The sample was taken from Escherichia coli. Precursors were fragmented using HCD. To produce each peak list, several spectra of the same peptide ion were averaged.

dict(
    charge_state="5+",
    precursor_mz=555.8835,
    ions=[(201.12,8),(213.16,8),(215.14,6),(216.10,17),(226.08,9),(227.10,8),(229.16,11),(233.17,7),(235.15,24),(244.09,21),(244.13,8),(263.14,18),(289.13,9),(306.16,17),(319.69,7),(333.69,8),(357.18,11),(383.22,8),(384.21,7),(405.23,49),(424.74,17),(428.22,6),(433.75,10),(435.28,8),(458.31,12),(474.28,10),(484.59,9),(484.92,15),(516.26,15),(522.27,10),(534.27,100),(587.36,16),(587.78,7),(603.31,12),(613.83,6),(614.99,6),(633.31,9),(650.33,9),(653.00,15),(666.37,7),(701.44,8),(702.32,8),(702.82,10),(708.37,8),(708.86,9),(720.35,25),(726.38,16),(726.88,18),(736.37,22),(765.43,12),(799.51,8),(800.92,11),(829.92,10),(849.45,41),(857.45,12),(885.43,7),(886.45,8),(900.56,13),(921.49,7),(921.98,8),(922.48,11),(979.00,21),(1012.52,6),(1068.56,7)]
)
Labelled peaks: 306.16 is y2 | 405.23 is y3 | 534.27 is y4 | 720.35 is y5 | 244.09 is b2 | 357.18 is b3 | 428.22 is b4 | 829.92 is b14^2 | 886.45 is b15^2 | 921.98 is b16^2 | 614.99 is b16^3 | 979.00 is b17^2 | 653.00 is b17^3 | 289.13 is y2-17 | 516.26 is y4-18 | 226.08 is b2-18 | 216.10 is a2 | 435.28 is internal LALH | 922.48 is b16^2 M+1
ID: NELALHSKEELEQHLANVWEVMR (firm)
PTMs: none | Formula: C121H191N35O38S | Matched intensity: 42% | Bonds covered: 11 of 22 | From protein: L-serine dehydratase 2 (sdaB, P30744) | Stretches of unproven order: N1-E2, L5-H14, M22-R23